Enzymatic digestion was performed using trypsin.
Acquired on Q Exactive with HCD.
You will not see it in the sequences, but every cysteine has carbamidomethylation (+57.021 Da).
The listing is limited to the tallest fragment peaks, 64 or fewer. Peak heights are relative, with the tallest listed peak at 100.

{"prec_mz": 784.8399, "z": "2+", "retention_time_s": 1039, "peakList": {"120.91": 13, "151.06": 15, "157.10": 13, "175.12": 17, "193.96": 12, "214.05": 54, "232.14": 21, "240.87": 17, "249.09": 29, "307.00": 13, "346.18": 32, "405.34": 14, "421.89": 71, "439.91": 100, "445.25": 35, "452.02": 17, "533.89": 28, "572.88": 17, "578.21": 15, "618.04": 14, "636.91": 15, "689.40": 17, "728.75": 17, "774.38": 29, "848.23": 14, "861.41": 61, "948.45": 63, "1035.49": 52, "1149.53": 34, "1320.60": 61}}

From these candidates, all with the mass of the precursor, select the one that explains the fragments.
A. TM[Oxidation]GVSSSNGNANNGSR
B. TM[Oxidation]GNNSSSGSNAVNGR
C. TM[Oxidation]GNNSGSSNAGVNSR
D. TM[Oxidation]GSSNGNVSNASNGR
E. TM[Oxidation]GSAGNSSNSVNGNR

The peptide is TM[Oxidation]GNNSSSGSNAVNGR (B). b and y ions matched: 3 for A, 11 for B, 6 for C, 5 for D and 4 for E.

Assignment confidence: secure, 99%
Assigned peaks: 175.12: y1, 232.14: y2, 346.18: y3, 445.25: y4, 774.38: y8, 861.41: y9, 948.45: y10, 1035.49: y11, 1149.53: y12, 1320.60: y14, 249.09: b2